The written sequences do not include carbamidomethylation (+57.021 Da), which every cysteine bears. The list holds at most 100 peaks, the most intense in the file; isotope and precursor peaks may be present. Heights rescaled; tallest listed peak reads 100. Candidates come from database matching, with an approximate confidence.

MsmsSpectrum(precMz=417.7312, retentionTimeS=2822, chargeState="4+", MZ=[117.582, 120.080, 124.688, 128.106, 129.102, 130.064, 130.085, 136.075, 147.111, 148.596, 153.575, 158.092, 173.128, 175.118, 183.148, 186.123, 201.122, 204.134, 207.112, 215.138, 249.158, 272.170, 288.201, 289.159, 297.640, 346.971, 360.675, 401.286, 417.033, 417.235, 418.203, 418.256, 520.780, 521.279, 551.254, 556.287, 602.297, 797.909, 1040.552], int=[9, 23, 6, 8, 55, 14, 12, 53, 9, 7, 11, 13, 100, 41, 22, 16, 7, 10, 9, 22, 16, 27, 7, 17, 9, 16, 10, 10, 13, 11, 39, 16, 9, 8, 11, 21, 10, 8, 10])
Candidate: SILEGKPIEVFNHGK - strong
Modifications: none | Elemental formula: C76H122N20O22 | Theoretical neutral mass: 1666.9043 Da | Precursor error: -5.1 ppm | Matched intensity: 38% | Bond coverage: 5 of 14 | Protein match: Putative 37.6 kDa protein in cld 5'region (NITMOv2_4523, A0A0K2GJV1) | Protein's organism: Nitrospira moscoviensis | Residues whose order the peaks leave open: S1-I2, L3-K6, P7-V10, F11-H13
Peak annotations:
173.128,a_2
129.102,y_1-18
120.080,F immonium
186.123,y_2-18
130.085,y_1-17
204.134,y_2
1040.552,y_9
602.297,y_5
520.780,y_9(2+)
147.111,y_1
521.279,y_9(2+)+i
201.122,b_2

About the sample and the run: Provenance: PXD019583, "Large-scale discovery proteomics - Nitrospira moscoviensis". This one is from Nitrospira moscoviensis. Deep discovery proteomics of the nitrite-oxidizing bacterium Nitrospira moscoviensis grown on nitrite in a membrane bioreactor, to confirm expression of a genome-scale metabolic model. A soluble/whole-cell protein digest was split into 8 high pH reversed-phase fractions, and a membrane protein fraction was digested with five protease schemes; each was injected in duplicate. The sample: run type: fraction series; strain: M-1; genome: NZ_CP011801.1; material: cells; medium: NOB mineral salts medium with nitrite; setting: membrane bioreactor, steady state; extract: soluble protein fraction, high pH reversed-phase fractionated; fraction: high pH fraction 5. Protein cleavage by trypsin. Instrument for these spectra: Q Exactive.